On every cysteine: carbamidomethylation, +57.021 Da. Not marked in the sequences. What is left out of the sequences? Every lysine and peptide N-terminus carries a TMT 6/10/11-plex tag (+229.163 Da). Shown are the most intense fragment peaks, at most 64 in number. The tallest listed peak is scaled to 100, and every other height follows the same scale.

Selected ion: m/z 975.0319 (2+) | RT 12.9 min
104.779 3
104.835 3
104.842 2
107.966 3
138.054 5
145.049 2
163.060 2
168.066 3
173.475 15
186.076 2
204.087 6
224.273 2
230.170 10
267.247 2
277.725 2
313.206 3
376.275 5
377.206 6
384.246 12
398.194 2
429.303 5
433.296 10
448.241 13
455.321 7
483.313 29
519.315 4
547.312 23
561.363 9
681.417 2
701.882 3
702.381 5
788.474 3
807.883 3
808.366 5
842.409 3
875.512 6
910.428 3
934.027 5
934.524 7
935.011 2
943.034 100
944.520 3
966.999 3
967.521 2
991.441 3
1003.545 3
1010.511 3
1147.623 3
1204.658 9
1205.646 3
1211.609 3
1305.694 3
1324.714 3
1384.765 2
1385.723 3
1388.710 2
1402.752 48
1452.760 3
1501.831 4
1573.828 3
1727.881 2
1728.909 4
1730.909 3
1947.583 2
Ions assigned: y1 +K 376.275, y2 +G 433.296, y3 +Q 561.363, y5 +NI 788.474, y6 +S 875.512, y9 +GSQ 1147.623, y10 +G 1204.658, y11 +T 1305.694, y12 +P 1402.752, y12^2+ 701.882, y13 +V 1501.831, b1 +M(ox) 377.206, b2 +A 448.241, b3 +V 547.312, b12 1388.710, y12-H2O 1384.765, y12-NH3 1385.723, b2-CH4SO 384.246, b3-CH4SO 483.313, b5-CH4SO 681.417, b12-CH4SO 1324.714, b13-CH4SO 1452.760, a3 519.315, prec-CH4SO^2+ 943.034, cleaved tag 230.170, y12^2+ 13C 702.381
Call: M(ox)AVPTGGSQSNIQGK, probability 99%
PTMs: oxidation on M1
Share of listed intensity explained: 71%
Source protein: Uncharacterized protein (CHLRE_02g077850v5, A0A2K3E0A7)
Measured neutral mass: 1948.049 Da
Residues the ladder does not order: G7-Q9, N11-I12

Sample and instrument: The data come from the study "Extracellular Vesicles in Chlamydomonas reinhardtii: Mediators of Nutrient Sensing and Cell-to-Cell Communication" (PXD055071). Organism: Chlamydomonas reinhardtii. Sample details: material: extracellular vesicles from culture medium. The peptides result from digestion with trypsin. Spectra were recorded on Orbitrap Fusion using HCD fragmentation.